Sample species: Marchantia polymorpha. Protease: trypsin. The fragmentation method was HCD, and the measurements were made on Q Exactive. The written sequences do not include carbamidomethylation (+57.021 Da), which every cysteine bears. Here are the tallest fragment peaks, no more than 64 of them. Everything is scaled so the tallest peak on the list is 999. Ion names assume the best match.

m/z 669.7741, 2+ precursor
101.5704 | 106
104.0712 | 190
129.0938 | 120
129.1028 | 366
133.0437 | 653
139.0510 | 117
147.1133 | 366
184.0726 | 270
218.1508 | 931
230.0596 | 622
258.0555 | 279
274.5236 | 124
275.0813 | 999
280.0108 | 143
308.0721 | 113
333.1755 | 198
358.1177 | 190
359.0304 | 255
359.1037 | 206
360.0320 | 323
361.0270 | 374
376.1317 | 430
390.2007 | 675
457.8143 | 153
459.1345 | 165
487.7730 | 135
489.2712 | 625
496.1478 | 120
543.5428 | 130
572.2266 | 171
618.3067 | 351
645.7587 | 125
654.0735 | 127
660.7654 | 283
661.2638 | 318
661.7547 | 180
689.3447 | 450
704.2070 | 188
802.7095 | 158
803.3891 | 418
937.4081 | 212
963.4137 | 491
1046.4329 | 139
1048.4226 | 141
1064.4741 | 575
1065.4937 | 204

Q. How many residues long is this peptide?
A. The peptide has 12 residues.

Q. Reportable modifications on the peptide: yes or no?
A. Negative.

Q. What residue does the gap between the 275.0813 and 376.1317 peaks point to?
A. The observed gap, 101.0504, agrees with the residue mass of threonine (T), 101.0477.

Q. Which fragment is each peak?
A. 147.11: y1 +K; 218.15: y2 +A; 333.18: y3 +D; 390.20: y4 +G; 489.27: y5 +V; 618.31: y6 +E; 689.34: y7 +A; 803.39: y8 +N; 963.41: y9 +C; 1064.47: y10 +T; 275.08: b2 +CN; 376.13: b3 +T; 129.10: y1-H2O; 258.06: b2-NH3; 358.12: b3-H2O; 359.10: b3-NH3; 704.21: b6-NH3; 133.04: a1; 660.77: precursor-H2O++; 661.26: precursor-NH3++

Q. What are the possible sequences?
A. CNTCNAEVGDAK
Assignment confidence: very high, 99%
Not ruled out: nothing close